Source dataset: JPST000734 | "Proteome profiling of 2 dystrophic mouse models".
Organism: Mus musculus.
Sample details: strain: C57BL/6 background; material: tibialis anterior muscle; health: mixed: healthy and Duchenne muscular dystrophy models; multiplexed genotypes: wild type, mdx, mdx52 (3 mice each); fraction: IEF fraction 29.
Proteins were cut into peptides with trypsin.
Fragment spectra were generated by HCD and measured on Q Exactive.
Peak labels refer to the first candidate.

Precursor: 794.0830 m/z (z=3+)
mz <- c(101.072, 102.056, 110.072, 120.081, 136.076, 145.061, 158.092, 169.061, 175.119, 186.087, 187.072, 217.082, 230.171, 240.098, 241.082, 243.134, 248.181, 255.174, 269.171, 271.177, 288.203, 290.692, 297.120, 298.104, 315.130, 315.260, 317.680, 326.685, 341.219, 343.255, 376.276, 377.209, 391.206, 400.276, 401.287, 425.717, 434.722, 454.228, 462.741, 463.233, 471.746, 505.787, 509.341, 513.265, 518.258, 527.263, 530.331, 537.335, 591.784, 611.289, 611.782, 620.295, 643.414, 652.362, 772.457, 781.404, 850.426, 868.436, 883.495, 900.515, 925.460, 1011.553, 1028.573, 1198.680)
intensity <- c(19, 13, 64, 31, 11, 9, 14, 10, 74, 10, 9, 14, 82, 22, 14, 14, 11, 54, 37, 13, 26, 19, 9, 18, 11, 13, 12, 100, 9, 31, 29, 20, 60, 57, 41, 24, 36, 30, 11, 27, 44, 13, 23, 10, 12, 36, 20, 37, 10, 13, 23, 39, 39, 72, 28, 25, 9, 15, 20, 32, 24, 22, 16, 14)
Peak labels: 175.119 = y(1) +R; 288.203 = y(2) +L; 401.287 = y(3) +L; 530.331 = y(4) +E; 643.414 = y(5) +L; 772.457 = y(6) +E; 900.515 = y(7) +Q; 1028.573 = y(8) +Q; 1198.680 = y(10) +GL; 343.255 = b(1) +[TMT6plex]-L; 400.276 = b(2) +G; 537.335 = b(3) +H; 269.171 = b(3)++; 652.362 = b(4) +D; 326.685 = b(4)++; 781.404 = b(5) +E; 391.206 = b(5)++; 868.436 = b(6) +S; 434.722 = b(6)++; 925.460 = b(7) +G; 463.233 = b(7)++; 527.263 = b(8)++ +Q; 591.784 = b(9)++ +E; 620.295 = b(10)++ +G; 158.092 = y(1)-NH3; 271.177 = y(2)-NH3; 883.495 = y(7)-NH3; 1011.553 = y(8)-NH3; 505.787 = y(8)-H2O++; 317.680 = b(4)-H2O++; 850.426 = b(6)-H2O; 425.717 = b(6)-H2O++; 454.228 = b(7)-H2O++; 518.258 = b(8)-H2O++; 611.289 = b(10)-H2O++; 611.782 = b(10)-NH3++; 315.260 = a(1); 509.341 = a(3); 145.061 = internal-SG; 169.061 = internal-EG-H2O; 186.087 = internal-GQ; 187.072 = internal-EG; 217.082 = internal-ES; 243.134 = internal-EL; 297.120 = internal-GQE-H2O; 315.130 = internal-GQE; 101.072 = Imm-Q; 102.056 = Imm-E; 110.072 = Imm-H; 230.171 = cleaved tag
Top hit: [TMT6plex]-LGHDESGQEGLQQELELLR, near certain
Mods: a TMT 6/10/11-plex tag on the N-terminus
Molecular formula: C98[13C]4H167N28[15N]O36
Share of listed intensity explained: 82%
Bond coverage: 18 of 18
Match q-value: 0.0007
Protein: Golgb1 protein (Golgb1, B2RWW2)
Protein positions: 961-979
Protein's organism: Mus musculus
Neutral mass: 2379.227 Da
Order not fixed by the main ion series: none